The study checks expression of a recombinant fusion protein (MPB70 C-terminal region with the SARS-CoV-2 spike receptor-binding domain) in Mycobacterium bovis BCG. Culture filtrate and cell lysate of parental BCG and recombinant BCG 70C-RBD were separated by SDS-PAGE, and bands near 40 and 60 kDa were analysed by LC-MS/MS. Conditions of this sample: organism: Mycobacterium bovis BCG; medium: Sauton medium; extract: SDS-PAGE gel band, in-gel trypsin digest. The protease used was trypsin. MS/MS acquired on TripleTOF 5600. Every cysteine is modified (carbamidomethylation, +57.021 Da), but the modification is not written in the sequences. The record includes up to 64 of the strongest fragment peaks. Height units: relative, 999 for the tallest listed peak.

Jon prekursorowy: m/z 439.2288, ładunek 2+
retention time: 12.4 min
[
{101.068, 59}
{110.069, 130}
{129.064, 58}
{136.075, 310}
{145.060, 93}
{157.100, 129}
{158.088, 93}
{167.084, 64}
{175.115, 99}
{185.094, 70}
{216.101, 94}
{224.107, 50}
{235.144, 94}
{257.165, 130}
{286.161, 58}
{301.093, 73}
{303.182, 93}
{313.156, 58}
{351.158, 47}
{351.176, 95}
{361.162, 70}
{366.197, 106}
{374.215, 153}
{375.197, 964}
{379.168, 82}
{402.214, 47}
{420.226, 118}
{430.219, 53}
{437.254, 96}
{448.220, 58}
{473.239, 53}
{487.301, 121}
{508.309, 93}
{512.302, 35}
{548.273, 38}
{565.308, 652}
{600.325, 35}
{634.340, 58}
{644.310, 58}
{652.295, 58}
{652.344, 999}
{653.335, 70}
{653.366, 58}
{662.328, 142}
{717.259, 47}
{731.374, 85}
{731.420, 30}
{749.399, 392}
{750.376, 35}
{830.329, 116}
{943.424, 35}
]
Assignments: y(3) at 437.254, y(5) at 565.308, y(6) at 652.344, y(7) at 749.399, y(7)^2 at 375.197, b(2) at 129.064, b(4) at 313.156, y(2)-NH3 at 257.165, y(3)-NH3 at 420.226, y(5)-NH3 at 548.273, y(6)-H2O at 634.340, y(7)-H2O at 731.374, y(7)-H2O^2 at 366.197, y(8)-NH3^2 at 402.214, p-H2O^2 at 430.219, int(SG) at 145.060, int(PS-CO) at 157.100, int(PS-H2O) at 167.084, int(PS) at 185.094, Imm-Y at 136.075
Proposed sequence: GAPSGAYVR
Reliability: 0.99
Could also be: none close
Modified residues: none
Molecular formula: C38H60N12O12
Backbone bonds with an ion: 4 of 8
Measured neutral mass: 876.443 Da
Order not fixed by the main ion series: G1-A2, G5-A6, Y7-R9